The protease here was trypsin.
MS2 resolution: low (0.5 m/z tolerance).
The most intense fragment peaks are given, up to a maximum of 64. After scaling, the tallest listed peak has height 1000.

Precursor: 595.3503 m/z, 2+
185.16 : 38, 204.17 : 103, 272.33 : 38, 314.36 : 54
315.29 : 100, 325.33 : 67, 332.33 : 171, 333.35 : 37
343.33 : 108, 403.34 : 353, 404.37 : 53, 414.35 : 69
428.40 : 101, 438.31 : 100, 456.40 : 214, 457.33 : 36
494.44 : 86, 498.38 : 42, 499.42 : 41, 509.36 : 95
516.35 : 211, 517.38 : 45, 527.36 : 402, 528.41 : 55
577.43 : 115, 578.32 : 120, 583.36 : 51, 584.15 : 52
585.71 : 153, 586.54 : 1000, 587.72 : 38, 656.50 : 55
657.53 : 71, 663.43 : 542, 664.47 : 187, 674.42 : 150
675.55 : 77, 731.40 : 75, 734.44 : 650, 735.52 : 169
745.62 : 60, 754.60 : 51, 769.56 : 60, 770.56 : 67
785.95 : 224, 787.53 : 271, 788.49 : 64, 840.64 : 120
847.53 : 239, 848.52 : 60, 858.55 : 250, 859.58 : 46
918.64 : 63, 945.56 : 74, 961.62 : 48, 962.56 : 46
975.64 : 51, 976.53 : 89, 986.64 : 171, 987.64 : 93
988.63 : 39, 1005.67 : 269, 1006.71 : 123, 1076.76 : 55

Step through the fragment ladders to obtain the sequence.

From precursor m/z 595.3503 and charge 2+, the neutral mass comes to 1188.686 Da.

y-ion ladder, read starting at the C-terminus, from H2O plus a proton (19.018):
y2 204.17: +185.15 = tentatively A + N, or G + K/Q, order unknown
y3 332.33: +128.16 = K/Q
y4 403.34: +71.01 = A
y5 516.35: +113.01 = L/I
y6 663.43: +147.08 = F
y7 734.44: +71.01 = A
y8 847.53: +113.09 = L/I
y9 918.64: +71.11 = A
y10 1005.67: +87.03 = S
y11 1076.76: +71.09 = A
From the final y ion to the whole peptide (MH+): 112.93 = L/I

b ions in order from the N-terminus, measured from a proton (1.007):
b2 185.16: +184.15 = tentatively A + L/I, or P + S, order unknown
b3 272.33: +87.17 = S
b4 343.33: +71.00 = A
b5 456.40: +113.07 = L/I
b6 527.36: +70.96 = A
b7 674.42: +147.06 = F
b8 787.53: +113.11 = L/I
b9 858.55: +71.02 = A
b10 986.64: +128.09 = K/Q
Remaining mass between the last b ion and MH+ - H2O: 185.04 = tentatively A + N, or G + K/Q, order unknown

What the steps support is LASALAFLA(K/Q)(185.15 Da); they leave the rest open. Any L could be I.

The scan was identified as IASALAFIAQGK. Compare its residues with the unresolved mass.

185.15 = GK (calculated 185.116)
The whole peptide comes to 1188.687 Da, against 1188.686 measured.

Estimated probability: 99%
Marked peaks: 185.16 -> b2+; 204.17 -> y2+; 272.33 -> b3+; 315.29 -> a4+; 325.33 -> b4-H2O+; 332.33 -> y3+; 343.33 -> b4+; 403.34 -> y4+; 404.37 -> y4+ 13C; 428.40 -> a5+; 438.31 -> b5-H2O+; 456.40 -> b5+; 457.33 -> b5+ 13C; 494.44 -> y10-H2O++; 498.38 -> y5-H2O+; 509.36 -> b6-H2O+; 516.35 -> y5+; 517.38 -> y5+ 13C; 527.36 -> b6+; 528.41 -> b6+ 13C; 586.54 -> parent-H2O++; 656.50 -> b7-H2O+; 663.43 -> y6+; 664.47 -> y6+ 13C; 674.42 -> b7+; 675.55 -> b7+ 13C; 734.44 -> y7+; 735.52 -> y7+ 13C; 769.56 -> b8-H2O+; 787.53 -> b8+; 788.49 -> b8+ 13C; 840.64 -> b9-H2O+; 847.53 -> y8+; 848.52 -> y8+ 13C; 858.55 -> b9+; 859.58 -> b9+ 13C; 918.64 -> y9+; 986.64 -> b10+; 1005.67 -> y10+; 1006.71 -> y10+ 13C; 1076.76 -> y11+